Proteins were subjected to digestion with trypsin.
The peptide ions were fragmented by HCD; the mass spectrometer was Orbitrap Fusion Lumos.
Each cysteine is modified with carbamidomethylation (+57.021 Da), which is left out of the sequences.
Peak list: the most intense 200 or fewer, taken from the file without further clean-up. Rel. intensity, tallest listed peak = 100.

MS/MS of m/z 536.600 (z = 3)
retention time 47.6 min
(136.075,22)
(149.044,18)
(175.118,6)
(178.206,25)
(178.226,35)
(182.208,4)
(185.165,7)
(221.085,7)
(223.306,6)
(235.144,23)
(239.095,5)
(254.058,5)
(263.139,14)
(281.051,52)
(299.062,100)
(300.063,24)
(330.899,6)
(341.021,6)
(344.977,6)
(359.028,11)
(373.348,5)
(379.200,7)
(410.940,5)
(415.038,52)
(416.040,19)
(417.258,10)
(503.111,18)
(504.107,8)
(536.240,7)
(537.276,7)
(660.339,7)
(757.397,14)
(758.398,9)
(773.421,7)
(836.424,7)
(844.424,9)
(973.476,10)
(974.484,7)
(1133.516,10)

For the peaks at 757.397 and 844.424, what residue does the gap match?
Between the peaks lies a gap of 87.027, matching serine (S), for which the residue mass is 87.032.

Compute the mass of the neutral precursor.
First m/z − 1.00728, then × 3: 1606.778 Da.

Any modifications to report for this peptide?
Yes, the peptide carries a diglycine remnant of ubiquitin on K11.

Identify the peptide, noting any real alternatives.
YVVLCESPQDK(gg)R [confident]

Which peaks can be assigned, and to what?
136.075 -> Y immonium, 175.118 -> y1, 235.144 -> a2, 263.139 -> b2, 379.200 -> y5^2+, 417.258 -> y2, 660.339 -> y4, 757.397 -> y5, 758.398 -> y5 iso1, 844.424 -> y6, 973.476 -> y7, 974.484 -> y7 iso1, 1133.516 -> y8

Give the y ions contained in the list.
y1, y2, y4, y5, y6, y7 and y8.

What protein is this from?
TBC1 domain family member 15 (TBC1D15, Q8TC07), residues 180 to 191.

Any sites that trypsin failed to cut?
No missed cleavages.

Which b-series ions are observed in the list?
b2.